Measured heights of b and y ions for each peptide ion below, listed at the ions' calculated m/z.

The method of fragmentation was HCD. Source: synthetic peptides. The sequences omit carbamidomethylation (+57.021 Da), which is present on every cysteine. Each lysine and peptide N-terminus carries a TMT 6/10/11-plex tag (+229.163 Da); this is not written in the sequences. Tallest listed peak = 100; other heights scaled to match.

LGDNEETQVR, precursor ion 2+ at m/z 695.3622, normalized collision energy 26
175.119 40 y1
274.187 4 y2
343.254 26 b1
400.276 5 b2
402.246 4 y3
503.294 42 y4
515.303 100 b3
629.346 6 b4
632.336 20 y5
758.388 22 b5
761.379 5 y6
875.422 88 y7
887.431 49 b6
988.478 12 b7
990.449 5 y8
1047.470 34 y9
1116.537 22 b8
1215.605 27 b9

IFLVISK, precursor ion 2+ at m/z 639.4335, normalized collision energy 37
343.254 100 b1
376.276 36 y1
463.308 83 y2
490.323 80 b2
576.392 88 y3
603.407 89 b3
675.460 68 y4
702.475 86 b4
788.544 44 y5
815.559 34 b5
902.591 12 b6
935.613 85 y6

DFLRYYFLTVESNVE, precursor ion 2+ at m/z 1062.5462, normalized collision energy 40
148.060 18 y1
247.129 17 y2
345.197 57 b1
492.266 24 b2
605.350 25 b3
617.827 45 b7++
674.369 53 b8++
724.892 100 b9++
761.451 15 b4
774.427 26 b10++
816.917 5 y13++
838.948 53 b11++
882.464 15 b12++
939.485 9 b13++
1087.577 7 b6
1234.646 7 b7
1448.778 7 b9

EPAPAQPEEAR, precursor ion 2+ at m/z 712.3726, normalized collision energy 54
175.119 85 y1
246.156 83 y2
301.151 2 y5++
359.213 100 b1
375.199 24 y3
456.266 39 b2
504.241 3 y4
527.303 69 b3
601.294 27 y5
624.355 4 b4
695.393 11 b5
729.353 2 y6
800.390 5 y7
823.451 4 b6
897.442 8 y8
968.480 1 y9
1065.532 8 y10

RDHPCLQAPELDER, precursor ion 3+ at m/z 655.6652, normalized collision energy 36
175.119 33 y1
251.153 11 b2++
304.162 100 y2
319.682 11 b3++
368.209 4 b4++
379.688 9 y6++
386.271 5 b1
419.188 2 y3
448.224 23 b5++
501.298 28 b2
504.766 16 b6++
532.273 9 y4
568.795 49 b7++
604.314 26 b8++
638.357 26 b3
652.840 4 b9++
661.315 5 y5
664.319 6 y11++
717.362 15 b10++
732.849 4 y12++
735.410 2 b4
758.368 48 y6
773.904 4 b11++
829.405 27 y7
831.417 38 b12++
895.938 7 b13++
957.464 14 y8
1008.525 3 b6
1070.548 15 y9
1136.583 5 b7
1207.620 6 b8
1230.578 8 y10
1327.631 8 y11

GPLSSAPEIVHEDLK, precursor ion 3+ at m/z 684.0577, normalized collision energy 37
287.192 9 b1
376.276 39 y1
384.244 2 b2
435.748 75 y5++
485.282 10 y6++
489.360 62 y2
497.328 10 b3
541.824 5 y7++
584.361 15 b4
604.387 62 y3
654.872 9 y9++
659.372 6 b11++
671.393 32 b5
690.390 1 y10++
723.893 6 b12++
733.429 87 y4
742.430 100 b6
777.422 2 y12++
781.407 11 b13++
837.949 2 b14++
839.482 2 b7
870.488 70 y5
882.491 2 y14++
968.525 85 b8
1081.609 38 b9
1180.677 30 b10
1211.683 3 y8
1308.736 6 y9

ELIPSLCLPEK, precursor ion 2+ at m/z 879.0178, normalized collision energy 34
359.213 31 b1
376.276 20 y1
472.297 80 b2
505.318 1 y2
585.381 100 b3
586.831 4 y8++
602.371 60 y3
682.434 1 b4
715.455 9 y4
769.466 4 b5
875.486 8 y5
882.550 4 b6
988.570 3 y6
1042.580 5 b7
1075.602 3 y7
1155.665 6 b8
1172.655 53 y8
1285.739 5 y9
1381.760 1 b10
1398.823 2 y10

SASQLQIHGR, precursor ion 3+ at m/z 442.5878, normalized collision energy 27
175.119 10 y1
185.103 17 y3++
232.140 23 y2
241.645 11 y4++
305.675 6 y5++
317.202 1 b1
362.217 12 y6++
369.199 68 y3
388.239 13 b2
475.271 26 b3
482.283 74 y4
547.811 5 b8++
576.322 2 b9++
603.330 100 b4
610.342 57 y5
716.414 32 b5
723.426 17 y6
844.473 19 b6
957.557 5 b7

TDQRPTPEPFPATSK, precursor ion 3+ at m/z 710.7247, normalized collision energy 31
331.218 5 b1
365.706 11 b4++
366.726 28 y5++
376.276 11 y1
440.260 2 y6++
446.245 100 b2
463.308 13 y2
464.756 6 b6++
488.787 9 y7++
574.303 4 b3
577.804 72 b8++
601.835 5 y9++
626.330 13 b9++
635.393 16 y4
699.864 49 b10++
730.405 5 b4
732.445 84 y5
748.391 5 b11++
778.935 2 y12++
783.909 7 b12++
842.965 90 y13++
877.949 4 b14++
879.514 8 y6
900.478 7 y14++
928.505 3 b6
976.567 49 y7
1105.609 2 y8
1154.600 12 b8
1202.662 9 y9
1398.721 10 b10
1400.762 10 y11

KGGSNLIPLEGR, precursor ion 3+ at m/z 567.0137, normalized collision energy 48
175.119 23 y1
232.140 46 y2
286.164 2 y5++
294.218 3 b1++
322.728 2 b2++
351.239 6 b3++
361.183 7 y3
394.755 19 b4++
451.777 100 b5++
474.267 7 y4
508.319 21 b6++
564.861 3 b7++
571.320 33 y5
587.428 3 b1
684.404 4 y6
788.503 2 b4
797.488 2 y7
902.546 12 b5
1015.630 1 b6
1112.606 2 y11

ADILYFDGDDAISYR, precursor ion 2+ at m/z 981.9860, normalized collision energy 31
175.119 26 y1
416.234 97 b2
529.318 50 b3
609.336 100 y5
642.402 55 b4
724.362 52 y6
805.466 45 b5
896.411 87 y8
1067.561 62 b7
1158.506 17 y10
1239.609 16 b9
1321.570 25 y11
1354.636 41 b10
1425.674 22 b11
1538.758 20 b12